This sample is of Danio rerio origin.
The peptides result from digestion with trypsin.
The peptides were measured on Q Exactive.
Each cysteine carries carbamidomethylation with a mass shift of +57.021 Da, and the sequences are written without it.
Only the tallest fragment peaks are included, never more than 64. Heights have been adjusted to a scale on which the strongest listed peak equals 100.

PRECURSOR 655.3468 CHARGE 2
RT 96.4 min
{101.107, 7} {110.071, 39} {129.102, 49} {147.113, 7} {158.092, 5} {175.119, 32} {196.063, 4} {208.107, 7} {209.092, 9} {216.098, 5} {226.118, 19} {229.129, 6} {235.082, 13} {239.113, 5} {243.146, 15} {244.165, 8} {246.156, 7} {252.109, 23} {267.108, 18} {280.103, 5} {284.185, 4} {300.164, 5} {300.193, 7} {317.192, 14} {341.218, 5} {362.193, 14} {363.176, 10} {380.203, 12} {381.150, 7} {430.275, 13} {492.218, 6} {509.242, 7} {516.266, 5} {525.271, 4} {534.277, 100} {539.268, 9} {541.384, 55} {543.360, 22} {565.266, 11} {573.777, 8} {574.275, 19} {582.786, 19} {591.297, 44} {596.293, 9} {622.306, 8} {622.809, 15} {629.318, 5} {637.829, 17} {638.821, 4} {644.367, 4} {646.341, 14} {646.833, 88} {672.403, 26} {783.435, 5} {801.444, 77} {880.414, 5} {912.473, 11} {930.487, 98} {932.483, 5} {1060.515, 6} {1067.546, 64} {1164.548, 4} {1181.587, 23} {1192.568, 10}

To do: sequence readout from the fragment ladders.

For the precursor at m/z 655.3468 in charge state 2+, the neutral mass is 1308.679 Da.

y-ion series, C-terminus onward, starting at 19.018 (water plus a proton):
y1 175.119: +156.101 = R
y2 246.156: +71.037 = A
y3 317.192: +71.036 = A
y4 430.275: +113.083 = L/I
y5 543.360: +113.085 = L/I
y6 672.403: +129.043 = E
y7 801.444: +129.041 = E
y8 930.487: +129.043 = E
y9 1067.546: +137.059 = H
y10 1181.587: +114.041 = N
Taking the last y ion from MH+ leaves 128.10 = K

b ladder, read from the N-terminal end, beginning with a proton (1.007):
b2 243.146: +242.139 = a mass that would fit E + L/I, or K + N
b3 380.203: +137.057 = H
b4 509.242: +129.039 = E
b 880.414: +371.172 = an unread stretch

Matched peptide: KNHEEELLAAR. Calculated mass: 1308.679 Da. Telling L from I takes more than these masses.

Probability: 99%
Matched peaks: y1 +R 175.119; y2 +A 246.156; y3 +A 317.192; y4 +L 430.275; y5 +L 543.360; y6 +E 672.403; y7 +E 801.444; y8 +E 930.487; y9 +H 1067.546; y9^2 534.277; y10 +N 1181.587; y10^2 591.297; b2 +KN 243.146; b3 +H 380.203; b4 +E 509.242; b7 +EEL 880.414; y1-17 158.092; y2-17 229.129; y3-17 300.164; y7-18 783.435; y8-18 912.473; y9-18^2 525.271; y10-17^2 582.786; b2-17 226.118; b3-18 362.193; b3-17 363.176; b4-17 492.218; a1 101.107; prec-18^2 646.341; prec-17^2 646.833; int(HE-28) 239.113; int(NH) 252.109; int(HE) 267.108; int(NHE) 381.150; immonium H 110.071